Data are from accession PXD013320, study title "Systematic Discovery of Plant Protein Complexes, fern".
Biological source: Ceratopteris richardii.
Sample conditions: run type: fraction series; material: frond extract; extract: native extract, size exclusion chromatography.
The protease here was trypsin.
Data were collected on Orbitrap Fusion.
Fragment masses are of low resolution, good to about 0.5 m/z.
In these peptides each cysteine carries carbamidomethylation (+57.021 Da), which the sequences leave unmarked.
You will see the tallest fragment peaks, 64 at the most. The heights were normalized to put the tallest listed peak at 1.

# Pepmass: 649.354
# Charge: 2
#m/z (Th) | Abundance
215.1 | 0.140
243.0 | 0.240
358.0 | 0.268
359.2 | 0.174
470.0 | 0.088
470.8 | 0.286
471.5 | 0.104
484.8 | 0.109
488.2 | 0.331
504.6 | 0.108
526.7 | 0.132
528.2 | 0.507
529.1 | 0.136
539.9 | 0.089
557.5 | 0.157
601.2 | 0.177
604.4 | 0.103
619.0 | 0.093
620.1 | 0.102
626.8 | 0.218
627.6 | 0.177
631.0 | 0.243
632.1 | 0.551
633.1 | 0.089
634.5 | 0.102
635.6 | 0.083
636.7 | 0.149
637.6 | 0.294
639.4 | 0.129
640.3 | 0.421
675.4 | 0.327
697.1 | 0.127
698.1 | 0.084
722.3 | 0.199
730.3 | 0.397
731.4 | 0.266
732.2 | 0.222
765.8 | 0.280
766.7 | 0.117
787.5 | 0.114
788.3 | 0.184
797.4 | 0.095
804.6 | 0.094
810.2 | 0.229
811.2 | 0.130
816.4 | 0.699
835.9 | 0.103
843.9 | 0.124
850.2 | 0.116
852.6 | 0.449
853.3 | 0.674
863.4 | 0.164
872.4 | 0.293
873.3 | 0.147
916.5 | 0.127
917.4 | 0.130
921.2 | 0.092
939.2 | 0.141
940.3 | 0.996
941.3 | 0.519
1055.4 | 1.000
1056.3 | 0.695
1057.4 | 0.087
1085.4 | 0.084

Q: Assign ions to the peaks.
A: {"243.0": "b2", "358.0": "b3", "470.8": "y8²⁺", "488.2": "y4", "528.2": "y9²⁺", "601.2": "y5", "640.3": "precursor-H2O²⁺", "697.1": "b6", "810.2": "b7", "811.2": "b7+i", "940.3": "y8", "941.3": "y8+i", "1055.4": "y9", "1056.3": "y9+i"}

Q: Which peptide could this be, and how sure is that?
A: IEDPELLEAIR
Match probability: 98%
Other contenders: none close

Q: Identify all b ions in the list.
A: b2, b3, b6 and b7.

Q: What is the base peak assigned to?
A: Peak m/z 1055.4 -> y9: the last 9 residues (DPELLEAIR), charge 1+.